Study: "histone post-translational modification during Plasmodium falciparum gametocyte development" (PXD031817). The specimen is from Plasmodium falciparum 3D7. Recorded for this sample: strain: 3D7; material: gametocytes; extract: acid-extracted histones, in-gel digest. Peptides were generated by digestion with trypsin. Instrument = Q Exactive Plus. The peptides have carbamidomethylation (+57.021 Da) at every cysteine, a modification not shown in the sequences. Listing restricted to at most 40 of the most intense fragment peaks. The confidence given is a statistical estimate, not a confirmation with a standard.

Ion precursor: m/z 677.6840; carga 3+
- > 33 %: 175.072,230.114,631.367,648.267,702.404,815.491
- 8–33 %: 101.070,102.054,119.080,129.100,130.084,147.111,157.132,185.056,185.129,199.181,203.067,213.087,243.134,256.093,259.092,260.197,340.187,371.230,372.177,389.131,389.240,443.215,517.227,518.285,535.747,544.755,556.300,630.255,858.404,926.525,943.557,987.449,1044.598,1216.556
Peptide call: DSADKMPLETQLAIEEIK (confidence 0.60) or DSADKMPLETQLALEEIK (confidence 0.35)
Ions assigned under the best match: 101.070: immonium Q; 102.054: immonium E; 130.084: y1-NH3; 147.111: y1; 175.072: a2; 185.056: b2-H2O; 185.129: int(LA); 203.067: b2; 230.114: int(TQ); 243.134: int(LE); 256.093: b3-H2O; 259.092: int(EE); 260.197: y2; 340.187: int(PLE); 371.230: y3-H2O; 372.177: int(IEE); 389.131: b4; 389.240: y3; 443.215: int(AIEE); 517.227: b5; 518.285: y4; 535.747: b10-H2O 2+; 544.755: b10 2+; 630.255: b6-H2O; 631.367: y5; 648.267: b6; 702.404: y6; 815.491: y7; 858.404: b8; 926.525: y8-NH3; 943.557: y8; 987.449: b9; 1044.598: y9; 1216.556: b11